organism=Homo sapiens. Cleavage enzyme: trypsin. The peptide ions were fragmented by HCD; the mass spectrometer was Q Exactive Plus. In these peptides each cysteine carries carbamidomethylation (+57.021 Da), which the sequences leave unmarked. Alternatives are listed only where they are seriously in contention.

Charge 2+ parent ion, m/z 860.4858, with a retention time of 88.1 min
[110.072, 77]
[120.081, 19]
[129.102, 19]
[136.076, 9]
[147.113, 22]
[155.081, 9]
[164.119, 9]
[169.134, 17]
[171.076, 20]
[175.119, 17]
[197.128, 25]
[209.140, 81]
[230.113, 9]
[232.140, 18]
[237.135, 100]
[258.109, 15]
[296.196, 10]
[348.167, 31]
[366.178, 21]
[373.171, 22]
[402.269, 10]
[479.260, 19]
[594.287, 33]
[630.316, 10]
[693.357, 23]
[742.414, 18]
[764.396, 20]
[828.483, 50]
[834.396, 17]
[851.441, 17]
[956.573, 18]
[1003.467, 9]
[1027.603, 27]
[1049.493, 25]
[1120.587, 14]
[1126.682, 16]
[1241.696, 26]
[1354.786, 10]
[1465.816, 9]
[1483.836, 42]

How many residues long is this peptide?
16 residues.

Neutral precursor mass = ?
1718.957 Da [(m/z − 1.00728) × 2].

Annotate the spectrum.
147.113 y1 +K, 402.269 y4 +AAL, 828.483 y8, 956.573 y9 +K, 1027.603 y10 +A, 1126.682 y11 +V, 1241.696 y12 +D, 1354.786 y13 +L, 1483.836 y14 +E, 742.414 y14^2, 237.135 b2 +HV, 366.178 b3 +E, 479.260 b4 +L, 594.287 b5 +D, 693.357 b6 +V, 764.396 b7 +A, 129.102 y1-H2O, 1465.816 y14-H2O, 348.167 b3-H2O, 209.140 a2, 110.072 imm(H)

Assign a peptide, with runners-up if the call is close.
HVELDVAKPDLTAALK
Assignment confidence: very strong, 99%

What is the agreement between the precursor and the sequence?
By calculation the m/z is 860.4856, which means an error of +0.2 ppm.